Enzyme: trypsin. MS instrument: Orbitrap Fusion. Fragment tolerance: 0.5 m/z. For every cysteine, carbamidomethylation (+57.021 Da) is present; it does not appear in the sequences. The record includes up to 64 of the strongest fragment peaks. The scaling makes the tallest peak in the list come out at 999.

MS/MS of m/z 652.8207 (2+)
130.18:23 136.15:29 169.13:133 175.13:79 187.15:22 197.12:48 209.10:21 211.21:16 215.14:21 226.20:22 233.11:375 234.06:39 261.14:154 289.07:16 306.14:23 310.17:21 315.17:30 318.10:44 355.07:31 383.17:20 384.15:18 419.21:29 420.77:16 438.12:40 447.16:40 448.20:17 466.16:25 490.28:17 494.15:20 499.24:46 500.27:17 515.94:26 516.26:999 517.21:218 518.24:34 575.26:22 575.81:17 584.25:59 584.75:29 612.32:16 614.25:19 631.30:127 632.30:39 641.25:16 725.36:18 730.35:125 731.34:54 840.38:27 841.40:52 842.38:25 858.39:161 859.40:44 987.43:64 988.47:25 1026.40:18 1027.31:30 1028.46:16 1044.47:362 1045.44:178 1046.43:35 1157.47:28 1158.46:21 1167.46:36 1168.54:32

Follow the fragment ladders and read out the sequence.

The precursor's neutral mass is 1303.627 Da, given m/z 652.8207 and charge 2+.

y series from the C-terminal end, starting value H2O + H+ (19.018):
y1 175.13: +156.11 = R
y2 306.14: +131.01 = M
y4 516.26: +210.12 = a gap that fits L/I + P (order open)
y5 631.30: +115.04 = D
y6 730.35: +99.05 = V
y7 858.39: +128.04 = K/Q
y8 987.43: +129.04 = E
y9 1044.47: +57.04 = G
y10 1157.47: +113.00 = L/I
From the last y ion to the whole peptide (MH+): 147.16 = possibly F, or M(+15.99)

The b ladder begins at 1.007 (a proton) and is read from the N-terminus:
b2 261.14: +260.13 = a gap that fits E + M, or F + L/I, or L/I + M(+15.99), or P + Y (order open)
b3 318.10: +56.96 = G
b4 447.16: +129.06 = E
b5 575.26: +128.10 = K/Q

What the steps support is <gap 147.16>LGE(K/Q)VD<gap 210.12>MR; they leave the rest open. L = Leu or Ile.

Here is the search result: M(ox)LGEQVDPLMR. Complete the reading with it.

147.16 Da is M(ox), whose residues add up to 147.035.
210.12 Da is PL, whose residues add up to 210.137.
Calculated mass 1303.626 Da; observed 1303.627 Da.

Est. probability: 99%
Fragment matches: 175.13 is y1; 306.14 is y2; 516.26 is y4; 631.30 is y5; 730.35 is y6; 858.39 is y7; 987.43 is y8; 1044.47 is y9; 1157.47 is y10; 261.14 is b2; 318.10 is b3; 447.16 is b4; 575.26 is b5; 499.24 is y4-NH3; 840.38 is y7-H2O; 841.40 is y7-NH3; 233.11 is a2; 500.27 is y4-NH3 iso1; 517.21 is y4 iso1; 632.30 is y5 iso1; 731.34 is y6 iso1; 842.38 is y7-NH3 iso1; 859.40 is y7 iso1; 988.47 is y8 iso1; 1045.44 is y9 iso1; 1158.46 is y10 iso1